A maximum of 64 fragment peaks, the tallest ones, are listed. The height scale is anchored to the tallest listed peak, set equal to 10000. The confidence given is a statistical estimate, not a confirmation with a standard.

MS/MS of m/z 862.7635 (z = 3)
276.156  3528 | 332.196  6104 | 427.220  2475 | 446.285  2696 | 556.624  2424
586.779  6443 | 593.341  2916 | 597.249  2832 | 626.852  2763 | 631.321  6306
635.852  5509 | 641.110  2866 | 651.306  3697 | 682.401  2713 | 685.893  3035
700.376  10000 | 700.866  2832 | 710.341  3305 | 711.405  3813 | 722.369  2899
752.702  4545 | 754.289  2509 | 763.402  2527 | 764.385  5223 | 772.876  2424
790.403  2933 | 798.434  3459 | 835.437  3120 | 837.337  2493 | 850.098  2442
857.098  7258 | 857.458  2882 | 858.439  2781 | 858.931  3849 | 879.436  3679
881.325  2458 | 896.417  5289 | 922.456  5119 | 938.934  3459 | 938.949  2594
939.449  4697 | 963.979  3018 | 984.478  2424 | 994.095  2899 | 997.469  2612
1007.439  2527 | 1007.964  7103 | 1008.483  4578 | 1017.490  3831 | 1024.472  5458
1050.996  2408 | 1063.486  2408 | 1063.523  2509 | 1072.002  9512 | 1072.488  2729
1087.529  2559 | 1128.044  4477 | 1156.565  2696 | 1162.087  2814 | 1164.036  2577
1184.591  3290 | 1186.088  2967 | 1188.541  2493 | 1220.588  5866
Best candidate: AFIIQHFADKVEYQC[Propionamide]EGFLEK
Confidence in the match: near certain
Next best: n/a
Mods: propionamide on C15 | Chemical formula: C120H176N28O34S | Calculated mass: 2585.2624 Da | Explained intensity: 34% | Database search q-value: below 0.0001 | Neutral mass: 2585.269 Da
Annotation:
276.156  3528 = y2 | 332.196  6104 = b3 | 427.220  2475 = n/a | 446.285  2696 = n/a | 556.624  2424 = n/a
586.779  6443 = n/a | 593.341  2916 = n/a | 597.249  2832 = n/a | 626.852  2763 = b11-H2O++ | 631.321  6306 = n/a
635.852  5509 = b11++ | 641.110  2866 = n/a | 651.306  3697 = n/a | 682.401  2713 = n/a | 685.893  3035 = n/a
700.376  10000 = b12++ | 700.866  2832 = n/a | 710.341  3305 = n/a | 711.405  3813 = n/a | 722.369  2899 = y6
752.702  4545 = n/a | 754.289  2509 = n/a | 763.402  2527 = n/a | 764.385  5223 = n/a | 772.876  2424 = n/a
790.403  2933 = n/a | 798.434  3459 = n/a | 835.437  3120 = n/a | 837.337  2493 = n/a | 850.098  2442 = n/a
857.098  7258 = precursor-NH3+++ | 857.458  2882 = b7 | 858.439  2781 = n/a | 858.931  3849 = n/a | 879.436  3679 = n/a
881.325  2458 = n/a | 896.417  5289 = y7 | 922.456  5119 = n/a | 938.934  3459 = n/a | 938.949  2594 = y15++
939.449  4697 = y15++ isotope | 963.979  3018 = n/a | 984.478  2424 = n/a | 994.095  2899 = n/a | 997.469  2612 = b16++
1007.439  2527 = y8-NH3 | 1007.964  7103 = n/a | 1008.483  4578 = n/a | 1017.490  3831 = b17-NH3++ | 1024.472  5458 = y8
1050.996  2408 = n/a | 1063.486  2408 = n/a | 1063.523  2509 = n/a | 1072.002  9512 = n/a | 1072.488  2729 = n/a
1087.529  2559 = n/a | 1128.044  4477 = y18++ | 1156.565  2696 = n/a | 1162.087  2814 = n/a | 1164.036  2577 = n/a
1184.591  3290 = y19++ | 1186.088  2967 = n/a | 1188.541  2493 = n/a | 1220.588  5866 = b20++

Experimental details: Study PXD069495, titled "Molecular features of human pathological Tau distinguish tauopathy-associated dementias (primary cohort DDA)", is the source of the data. The sample under study is from Homo sapiens. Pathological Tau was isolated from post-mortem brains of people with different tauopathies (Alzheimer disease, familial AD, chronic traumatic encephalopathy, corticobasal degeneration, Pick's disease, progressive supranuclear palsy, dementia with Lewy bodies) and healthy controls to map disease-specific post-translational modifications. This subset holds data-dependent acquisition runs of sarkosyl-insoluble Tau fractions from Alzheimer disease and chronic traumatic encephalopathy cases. The sample: material: cerebral cortex; clinical group: chronic traumatic encephalopathy; extract: sarkosyl-insoluble fraction. Peptides were produced with trypsin as the protease. Run on timsTOF Pro.